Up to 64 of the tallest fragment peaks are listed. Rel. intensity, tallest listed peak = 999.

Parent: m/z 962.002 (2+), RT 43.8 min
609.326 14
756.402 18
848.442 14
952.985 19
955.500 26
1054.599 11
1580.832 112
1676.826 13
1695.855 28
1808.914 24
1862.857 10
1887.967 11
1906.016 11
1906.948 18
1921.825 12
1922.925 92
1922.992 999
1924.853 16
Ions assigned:
* 609.326 = y5
* 756.402 = y6
* 1054.599 = y9
* 1580.832 = y14
* 1695.855 = y15
* 848.442 = y15(2+)
* 952.985 = prec-18(2+)
* 1922.992 = prec
Best match: INDPSNLN(+0.98)GKLFGYEIK [70%]; or INDPSN(+0.98)LNGKLFGYEIK [15%]
Precursor neutral mass: 1921.989 Da

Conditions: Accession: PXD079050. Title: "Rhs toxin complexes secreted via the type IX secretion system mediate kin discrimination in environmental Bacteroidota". The sample originates from Chryseobacterium nematophagum. Experimental condition: material: culture supernatant (secreted proteins); genotype: wild type; time: overnight culture; extract: TCA precipitation. Protease used: trypsin. Measured on timsTOF HT.